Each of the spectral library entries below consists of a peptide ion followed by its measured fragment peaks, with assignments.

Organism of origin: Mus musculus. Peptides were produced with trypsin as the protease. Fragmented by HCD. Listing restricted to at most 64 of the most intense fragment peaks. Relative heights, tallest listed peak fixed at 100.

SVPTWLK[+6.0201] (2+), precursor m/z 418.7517
(102.055 2.41); (110.072 1.96); (114.092 7.26); (115.087 1.49); (117.066 1.74)
(120.081 12.77); (129.102 7.97); (130.086 4.44); (135.122 7.09) <y1-H2O>; (136.106 4.57) <y1-NH3>
(143.118 6.15); (147.113 13.96); (153.133 9.30) <y1>; (155.081 1.84); (157.097 1.59)
(159.076 1.97); (159.092 15.82) <immonium W>; (159.113 100.00) <a2>; (162.091 1.44); (171.113 4.86) <int PT-CO>
(173.092 6.18); (173.128 5.16); (175.119 7.00); (178.053 3.54); (181.097 3.55) <int PT-H2O>
(187.090 1.95); (187.107 12.77) <b2>; (199.107 6.50) <int PT>; (201.087 2.64); (201.123 2.70)
(205.100 2.76); (207.113 19.32); (235.107 2.26); (266.217 7.46) <y2>; (272.174 4.50) <int WL-CO>
(288.134 4.03) <int TW>; (288.203 17.91); (300.170 2.26) <int WL>; (303.202 29.44); (305.564 2.64)
(322.187 2.54); (325.701 27.61) <y5 2+>; (329.217 1.50); (355.233 2.02); (367.176 15.77) <int PTW-H2O>
(380.192 1.72); (385.187 17.40) <int PTW>; (403.230 2.90); (435.271 2.93) <y3-NH3>; (452.296 11.68) <y3>
(470.276 4.86); (480.260 2.18); (498.271 4.04) <int PTWL>; (502.298 2.28); (506.272 2.30)
(516.281 1.46); (550.298 1.48); (553.344 14.27) <y4>; (563.329 2.75); (603.346 9.27)
(632.386 2.71) <y5-H2O>; (635.386 6.09); (650.396 27.51) <y5>; (692.351 3.56)
Probability correct: 0.99